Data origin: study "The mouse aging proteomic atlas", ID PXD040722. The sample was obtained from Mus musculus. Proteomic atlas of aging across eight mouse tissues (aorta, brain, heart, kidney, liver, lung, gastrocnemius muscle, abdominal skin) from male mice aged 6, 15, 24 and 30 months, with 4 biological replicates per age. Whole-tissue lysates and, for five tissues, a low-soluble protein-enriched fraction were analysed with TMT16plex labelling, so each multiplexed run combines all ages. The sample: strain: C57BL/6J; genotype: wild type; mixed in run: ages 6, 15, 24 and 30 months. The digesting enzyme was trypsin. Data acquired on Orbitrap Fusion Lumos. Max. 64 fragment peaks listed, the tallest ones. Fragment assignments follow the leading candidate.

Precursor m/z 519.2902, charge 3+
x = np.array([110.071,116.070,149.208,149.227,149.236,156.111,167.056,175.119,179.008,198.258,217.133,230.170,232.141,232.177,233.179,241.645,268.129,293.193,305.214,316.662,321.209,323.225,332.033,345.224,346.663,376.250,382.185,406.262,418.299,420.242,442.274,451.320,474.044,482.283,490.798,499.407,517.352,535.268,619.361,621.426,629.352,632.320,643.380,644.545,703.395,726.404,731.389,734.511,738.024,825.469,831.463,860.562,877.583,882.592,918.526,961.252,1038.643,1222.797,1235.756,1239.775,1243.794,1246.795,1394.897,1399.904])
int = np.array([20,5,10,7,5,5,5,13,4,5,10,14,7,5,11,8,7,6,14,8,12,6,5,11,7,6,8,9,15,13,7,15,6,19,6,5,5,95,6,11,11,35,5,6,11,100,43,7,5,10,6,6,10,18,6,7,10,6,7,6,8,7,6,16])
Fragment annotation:
ion	m/z
imm. H	110.071
y1	175.119
y2	232.141
y4^2	241.645
intact tag	305.214
y3	345.224
int(PFH)	382.185
b1	420.242
y4	482.283
b2	535.268
y5	629.352
b3	632.320
a4	703.395
y6	726.404
b4	731.389
y7	825.469
Leading candidate: (tmtpro)-DDPVVPFHLGR
Probability: 0.99
Modified residues: a TMTpro tag on the N-terminus; Formula: C65[13C]7H111N17[15N]2O19; Mass error: +0.5 ppm; Intensity explained: 53%; Bond coverage: 10 of 10; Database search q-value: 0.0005; From protein: Lysophosphatidylserine lipase ABHD12 (Abhd12, Q99LR1); Cleavage: one end was not made by the enzyme